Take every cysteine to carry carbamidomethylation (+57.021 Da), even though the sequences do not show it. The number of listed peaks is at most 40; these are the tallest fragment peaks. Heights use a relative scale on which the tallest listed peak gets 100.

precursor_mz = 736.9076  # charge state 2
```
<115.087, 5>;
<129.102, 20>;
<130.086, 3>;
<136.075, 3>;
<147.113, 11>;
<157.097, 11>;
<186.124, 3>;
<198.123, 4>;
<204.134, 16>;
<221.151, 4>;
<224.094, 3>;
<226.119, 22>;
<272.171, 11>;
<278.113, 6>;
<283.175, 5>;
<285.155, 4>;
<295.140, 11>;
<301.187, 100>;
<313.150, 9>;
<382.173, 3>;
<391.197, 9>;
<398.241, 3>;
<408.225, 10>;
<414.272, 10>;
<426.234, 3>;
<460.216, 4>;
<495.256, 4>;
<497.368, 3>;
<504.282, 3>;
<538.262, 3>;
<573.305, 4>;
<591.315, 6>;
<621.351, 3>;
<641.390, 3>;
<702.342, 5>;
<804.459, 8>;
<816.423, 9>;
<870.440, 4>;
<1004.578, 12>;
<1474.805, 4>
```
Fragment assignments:
| m/z | ion |
|---|---|
| 147.113 | y1 +K |
| 204.134 | y2 +G |
| 301.187 | y3 +P |
| 414.272 | y4 +L |
| 804.459 | y7 +YNL |
| 1004.578 | y9 +SI |
| 157.097 | b1 +[Carbamyl]-L |
| 130.086 | y1-NH3 |
| 186.124 | y2-H2O |
| 283.175 | y3-H2O |
| 226.119 | b2-H2O |
| 538.262 | b5-H2O |
| 129.102 | a1 |
| 278.113 | internal YN |
| 295.140 | internal SPQ-H2O |
| 313.150 | internal SPQ |
| 391.197 | internal IYN |
| 426.234 | internal PQSI |
| 504.282 | internal IYNL |
| 136.075 | immonium Y |
Rank 1: [Carbamyl]-LSPQSIYNLLPGK
Confidence: 0.90
PTMs: carbamylation on the N-terminus
Error: -1.9 ppm
Share of listed intensity explained: 74%
Bond coverage: 7 of 12
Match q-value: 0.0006
Protein match: Pregnancy zone protein (Pzp, Q61838)
Neutral mass: 1471.801 Da
Order not fixed by the main ion series: S2-Q4, S5-I6, Y7-L9

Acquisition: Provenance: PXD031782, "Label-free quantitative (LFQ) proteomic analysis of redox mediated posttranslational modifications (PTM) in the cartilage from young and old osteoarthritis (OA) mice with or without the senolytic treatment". Sample from Mus musculus. The study asks whether intra-articular senolytic treatment (UBX0101, a p53/MDM2 interaction inhibitor) changes oxidative post-translational modifications (advanced glycation and lipoxidation end products) and protein abundance in knee joint cartilage of young and aged mice with surgically induced osteoarthritis. Young (10 week) and aged (19 month) male mice received anterior cruciate ligament transection and then vehicle or UBX0101 injections, and cartilage proteins were analysed by label-free proteomics. Conditions of this sample: strain: C57BL/6; material: knee joint cartilage; health: osteoarthritis (anterior cruciate ligament transection). The peptides result from digestion with trypsin. The data come from Q Exactive HF.